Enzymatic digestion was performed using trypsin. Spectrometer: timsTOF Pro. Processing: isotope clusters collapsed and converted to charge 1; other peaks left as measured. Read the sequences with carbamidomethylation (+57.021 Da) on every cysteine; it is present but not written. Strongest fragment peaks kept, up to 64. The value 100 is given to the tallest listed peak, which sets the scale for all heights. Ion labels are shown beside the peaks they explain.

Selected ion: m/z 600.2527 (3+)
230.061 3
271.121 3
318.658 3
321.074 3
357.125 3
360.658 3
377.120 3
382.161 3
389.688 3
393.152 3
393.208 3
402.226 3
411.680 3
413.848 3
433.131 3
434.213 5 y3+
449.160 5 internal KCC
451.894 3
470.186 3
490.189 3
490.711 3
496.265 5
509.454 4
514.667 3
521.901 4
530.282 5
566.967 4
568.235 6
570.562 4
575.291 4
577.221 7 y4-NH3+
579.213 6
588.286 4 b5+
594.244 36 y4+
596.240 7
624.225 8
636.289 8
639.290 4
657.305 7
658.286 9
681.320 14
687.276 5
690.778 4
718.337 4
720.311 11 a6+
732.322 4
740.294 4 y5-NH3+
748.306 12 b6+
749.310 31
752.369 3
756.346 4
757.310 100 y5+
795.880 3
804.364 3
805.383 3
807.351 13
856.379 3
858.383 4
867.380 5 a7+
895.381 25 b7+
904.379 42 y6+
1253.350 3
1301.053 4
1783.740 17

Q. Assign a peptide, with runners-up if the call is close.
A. DALKCCFFYCQMR - 99%

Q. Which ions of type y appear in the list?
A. y3, y4, y5 and y6.

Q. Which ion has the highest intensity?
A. The m/z 757.310 peak is y5+, meaning the last 5 residues (YCQMR), charge 1+.

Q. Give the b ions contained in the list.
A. b5, b6 and b7.